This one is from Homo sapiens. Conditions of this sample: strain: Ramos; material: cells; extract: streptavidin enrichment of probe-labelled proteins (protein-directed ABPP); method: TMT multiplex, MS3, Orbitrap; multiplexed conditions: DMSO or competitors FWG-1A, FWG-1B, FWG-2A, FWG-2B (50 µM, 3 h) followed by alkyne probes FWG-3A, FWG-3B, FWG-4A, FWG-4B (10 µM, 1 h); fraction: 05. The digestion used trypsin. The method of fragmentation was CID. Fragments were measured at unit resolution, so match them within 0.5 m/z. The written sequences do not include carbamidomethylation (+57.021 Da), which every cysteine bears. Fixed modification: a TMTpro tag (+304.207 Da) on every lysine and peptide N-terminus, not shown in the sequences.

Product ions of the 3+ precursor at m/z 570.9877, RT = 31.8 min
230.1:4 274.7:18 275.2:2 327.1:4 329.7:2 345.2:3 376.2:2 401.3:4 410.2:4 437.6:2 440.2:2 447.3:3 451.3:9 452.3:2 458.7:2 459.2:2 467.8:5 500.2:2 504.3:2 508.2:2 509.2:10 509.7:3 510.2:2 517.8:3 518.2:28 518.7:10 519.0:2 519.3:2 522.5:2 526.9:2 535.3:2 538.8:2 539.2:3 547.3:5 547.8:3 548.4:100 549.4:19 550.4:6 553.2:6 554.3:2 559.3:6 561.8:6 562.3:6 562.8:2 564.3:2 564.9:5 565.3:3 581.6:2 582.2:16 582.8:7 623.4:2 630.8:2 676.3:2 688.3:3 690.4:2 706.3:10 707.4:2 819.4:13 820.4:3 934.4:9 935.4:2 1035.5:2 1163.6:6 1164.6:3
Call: AADGSLDTQPK, probability 0.99
Modifications: only the fixed ones; Formula: C61[13C]14H125N15[15N]4O25; Calculated mass: 1709.9445 Da; Intensity explained: 71%; Bonds covered: 9 of 10; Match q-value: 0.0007; Protein match: Transcription factor E2-alpha (TCF3, P15923); Taxon: Homo sapiens; Measured neutral mass: 1709.941 Da
Assigned peaks: y2 at 548.4; b8++ at 518.2; y2 isotope at 549.4; y2++ at 274.7; b9++ at 582.2; b6 at 819.4; b8-H2O++ at 509.2; b5 at 706.3; b7 at 934.4; y1 at 451.3; b9 at 1163.6; b3 at 562.3; b7++ at 467.8; b6-H2O++ at 401.3; b6++ at 410.2; b9 isotope at 1164.6; b6 isotope at 820.4; b5-H2O at 688.3; b2 at 447.3; b10++ at 630.8; b7 isotope at 935.4; y3 at 676.3; b1 at 376.2; y1 isotope at 452.3; b5 isotope at 707.4; b8 at 1035.5